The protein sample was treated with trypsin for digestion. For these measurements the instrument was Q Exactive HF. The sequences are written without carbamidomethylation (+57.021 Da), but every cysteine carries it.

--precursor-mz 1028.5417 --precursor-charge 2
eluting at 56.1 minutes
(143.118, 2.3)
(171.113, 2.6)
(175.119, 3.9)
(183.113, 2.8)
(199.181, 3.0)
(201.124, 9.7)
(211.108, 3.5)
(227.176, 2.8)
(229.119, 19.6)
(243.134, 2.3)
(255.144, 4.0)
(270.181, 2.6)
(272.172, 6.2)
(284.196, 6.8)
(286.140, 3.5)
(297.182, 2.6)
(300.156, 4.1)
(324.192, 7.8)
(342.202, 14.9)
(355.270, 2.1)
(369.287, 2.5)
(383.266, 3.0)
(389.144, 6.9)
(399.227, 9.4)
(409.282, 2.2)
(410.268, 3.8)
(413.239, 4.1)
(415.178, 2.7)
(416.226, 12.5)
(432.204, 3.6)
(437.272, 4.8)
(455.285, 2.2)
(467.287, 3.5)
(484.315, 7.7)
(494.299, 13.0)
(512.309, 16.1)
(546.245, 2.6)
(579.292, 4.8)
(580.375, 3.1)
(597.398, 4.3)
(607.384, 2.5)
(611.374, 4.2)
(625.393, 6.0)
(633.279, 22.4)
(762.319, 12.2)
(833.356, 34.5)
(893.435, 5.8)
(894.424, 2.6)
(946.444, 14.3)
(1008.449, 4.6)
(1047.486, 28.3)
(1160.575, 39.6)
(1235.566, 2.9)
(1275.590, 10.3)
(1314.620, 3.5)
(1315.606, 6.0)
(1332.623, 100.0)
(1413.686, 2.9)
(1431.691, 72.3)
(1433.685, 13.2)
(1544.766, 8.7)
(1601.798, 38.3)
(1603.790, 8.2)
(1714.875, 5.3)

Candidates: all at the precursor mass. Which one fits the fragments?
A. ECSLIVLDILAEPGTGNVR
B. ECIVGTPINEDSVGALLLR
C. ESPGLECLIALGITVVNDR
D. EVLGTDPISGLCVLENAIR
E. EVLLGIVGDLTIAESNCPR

Answer: E (EVLLGIVGDLTIAESNCPR). Matched b and y ions: 1 for A, 2 for B, 1 for C, 5 for D and 21 for E.

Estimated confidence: 99%
Ion assignments:
175.119	y1
272.172	y2
432.204	y3
546.245	y4
633.279	y5
762.319	y6
833.356	y7
946.444	y8
1047.486	y9
1160.575	y10
1275.590	y11
1332.623	y12
1431.691	y13
1544.766	y14
1601.798	y15
1714.875	y16
229.119	b2
342.202	b3
455.285	b4
512.309	b5
625.393	b6
255.144	y2-17
415.178	y3-17
1314.620	y12-18
1315.606	y12-17
1413.686	y13-18
211.108	b2-18
324.192	b3-18
437.272	b4-18
494.299	b5-18
607.384	b6-18
201.124	a2
484.315	a5
597.398	a6
143.118	internal LG-28
171.113	internal LG
199.181	internal LL-28
227.176	internal LL
270.181	internal GIV
284.196	internal LLG
286.140	internal GDL
383.266	internal VLLG